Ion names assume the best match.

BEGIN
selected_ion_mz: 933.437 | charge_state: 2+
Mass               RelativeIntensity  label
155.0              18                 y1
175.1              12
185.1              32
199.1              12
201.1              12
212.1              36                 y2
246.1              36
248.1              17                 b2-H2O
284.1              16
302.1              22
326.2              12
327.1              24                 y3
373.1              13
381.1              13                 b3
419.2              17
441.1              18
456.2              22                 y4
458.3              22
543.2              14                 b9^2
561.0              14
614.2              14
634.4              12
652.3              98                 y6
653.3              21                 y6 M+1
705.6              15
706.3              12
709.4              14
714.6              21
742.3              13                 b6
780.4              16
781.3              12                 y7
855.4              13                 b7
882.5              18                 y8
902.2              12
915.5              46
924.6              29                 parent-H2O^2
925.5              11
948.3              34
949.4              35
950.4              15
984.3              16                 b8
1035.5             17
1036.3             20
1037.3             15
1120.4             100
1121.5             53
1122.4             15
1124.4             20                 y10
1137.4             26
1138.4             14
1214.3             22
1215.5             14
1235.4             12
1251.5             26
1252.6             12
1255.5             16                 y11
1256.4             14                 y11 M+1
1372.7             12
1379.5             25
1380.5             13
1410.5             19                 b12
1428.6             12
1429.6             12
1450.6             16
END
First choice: K[Label:13C(6)15N(2)]EDTEMLETEPVEDGK[Label:13C(6)15N(2)] (confidence 99%)
Calculated mass: 1864.8583 Da | Matched intensity: 32% | Cleavages seen: 11 of 15 | Protein match: Mitogen-activated protein kinase 6 (MAPK6, Q16659) | Residues: 636-651 | Taxon: Homo sapiens | Neutral mass: 1864.859 Da

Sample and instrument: Taxon: Homo sapiens. The instrument was Orbitrap Fusion. Fragments were measured at unit resolution, so match them within 0.5 m/z.